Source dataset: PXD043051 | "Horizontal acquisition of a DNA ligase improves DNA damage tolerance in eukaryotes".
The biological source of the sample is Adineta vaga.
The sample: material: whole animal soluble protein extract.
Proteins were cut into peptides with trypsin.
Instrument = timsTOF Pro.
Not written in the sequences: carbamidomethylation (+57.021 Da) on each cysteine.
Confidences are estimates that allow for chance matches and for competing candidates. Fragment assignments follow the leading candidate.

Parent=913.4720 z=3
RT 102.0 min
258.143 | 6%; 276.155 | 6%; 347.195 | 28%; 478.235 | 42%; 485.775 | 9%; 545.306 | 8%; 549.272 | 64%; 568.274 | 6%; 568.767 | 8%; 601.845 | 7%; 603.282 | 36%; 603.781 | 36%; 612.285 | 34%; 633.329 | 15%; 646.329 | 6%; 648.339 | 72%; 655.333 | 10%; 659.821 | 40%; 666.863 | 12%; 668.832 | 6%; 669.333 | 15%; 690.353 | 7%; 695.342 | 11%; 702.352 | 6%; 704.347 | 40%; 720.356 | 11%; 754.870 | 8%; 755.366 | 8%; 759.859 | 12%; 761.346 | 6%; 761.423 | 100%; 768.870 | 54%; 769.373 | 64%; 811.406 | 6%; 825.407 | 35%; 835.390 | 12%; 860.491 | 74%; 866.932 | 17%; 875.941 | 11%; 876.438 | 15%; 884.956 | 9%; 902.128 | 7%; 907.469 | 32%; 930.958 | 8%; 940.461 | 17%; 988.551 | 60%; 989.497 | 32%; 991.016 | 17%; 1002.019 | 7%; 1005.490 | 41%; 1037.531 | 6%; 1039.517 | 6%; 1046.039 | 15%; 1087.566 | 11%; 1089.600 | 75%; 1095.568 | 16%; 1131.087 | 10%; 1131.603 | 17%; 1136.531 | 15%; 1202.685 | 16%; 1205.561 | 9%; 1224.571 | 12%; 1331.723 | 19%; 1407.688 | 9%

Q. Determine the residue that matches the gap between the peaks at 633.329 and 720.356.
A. Observed difference: 87.027. Matching residue: serine (S). Residue mass: 87.032.

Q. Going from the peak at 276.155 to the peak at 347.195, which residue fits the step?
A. Spacing 71.040 -> alanine (A), residue mass 71.037.

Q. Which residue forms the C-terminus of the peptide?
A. Lysine, K.

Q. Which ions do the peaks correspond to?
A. 276.155 -> y2; 347.195 -> y3; 478.235 -> y4; 549.272 -> y5; 648.339 -> y6; 761.423 -> y7; 860.491 -> y8; 988.551 -> y9; 1089.600 -> y10; 545.306 -> y10^2+; 1202.685 -> y11; 601.845 -> y11^2+; 1331.723 -> y12; 633.329 -> b5; 720.356 -> b6; 835.390 -> b7; 1005.490 -> b9; 1136.531 -> b10; 568.767 -> b10^2+; 612.285 -> b11^2+; 668.832 -> b12^2+; 1407.688 -> b13; 704.347 -> b13^2+; 768.870 -> b14^2+; 825.407 -> b15^2+; 875.941 -> b16^2+; 989.497 -> b18^2+; 1046.039 -> b19^2+; 1095.568 -> b20^2+; 1131.087 -> b21^2+; 258.143 -> y2-18; 485.775 -> y9-18^2+; 702.352 -> b6-18; 1205.561 -> b11-18; 603.282 -> b11-18^2+; 659.821 -> b12-18^2+; 695.342 -> b13-18^2+; 759.859 -> b14-18^2+; 866.932 -> b16-18^2+; 930.958 -> b17-18^2+; 1037.531 -> b19-17^2+; 907.469 -> precursor-18^3+; 603.781 -> b11-18^2+ iso1; 769.373 -> b14^2+ iso1; 876.438 -> b16^2+ iso1

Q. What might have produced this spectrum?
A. LFDKESN(+0.98)GLMSLAELTQVLVAMAEK
How sure: almost certain, 98%

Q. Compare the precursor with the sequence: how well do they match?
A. theoretical_mz=913.4712; error=+0.9 ppm.